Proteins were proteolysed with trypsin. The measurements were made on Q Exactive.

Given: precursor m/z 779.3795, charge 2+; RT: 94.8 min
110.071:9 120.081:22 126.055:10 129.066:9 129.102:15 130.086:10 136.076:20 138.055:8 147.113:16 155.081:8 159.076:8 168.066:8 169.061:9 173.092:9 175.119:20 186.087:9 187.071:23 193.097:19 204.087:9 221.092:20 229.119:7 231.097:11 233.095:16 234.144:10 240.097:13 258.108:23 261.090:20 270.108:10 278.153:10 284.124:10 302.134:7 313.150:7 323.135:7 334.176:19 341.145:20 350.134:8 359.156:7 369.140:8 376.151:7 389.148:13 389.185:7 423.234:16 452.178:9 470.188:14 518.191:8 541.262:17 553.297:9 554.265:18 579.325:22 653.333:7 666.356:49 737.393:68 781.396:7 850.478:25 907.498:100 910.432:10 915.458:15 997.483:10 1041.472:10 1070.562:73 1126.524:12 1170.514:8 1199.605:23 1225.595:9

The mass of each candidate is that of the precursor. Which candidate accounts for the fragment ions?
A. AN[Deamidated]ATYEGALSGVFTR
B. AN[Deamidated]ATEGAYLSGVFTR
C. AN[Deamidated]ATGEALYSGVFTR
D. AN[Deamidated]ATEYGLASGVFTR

D. The b and y ion matches total 10 for A, 9 for B, 8 for C and 12 for D.

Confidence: almost certain, 98%
What each peak is: y1 at 175.12 | y3 at 423.23 | y5 at 579.33 | y6 at 666.36 | y7 at 737.39 | y8 at 850.48 | y9 at 907.50 | y10 at 1070.56 | y11 at 1199.61 | b2 at 187.07 | b3 at 258.11 | b4 at 359.16 | b2-H2O at 169.06 | b3-H2O at 240.10 | b4-H2O at 341.15 | b5-H2O at 470.19 | a2 at 159.08 | internal AT-H2O at 155.08 | internal AT at 173.09 | internal YG-CO at 193.10 | internal YG at 221.09 | internal TE at 231.10 | internal ATE-H2O at 284.12 | internal ATE at 302.13 | internal YGL at 334.18 | internal EYG at 350.13 | F immonium at 120.08 | Y immonium at 136.08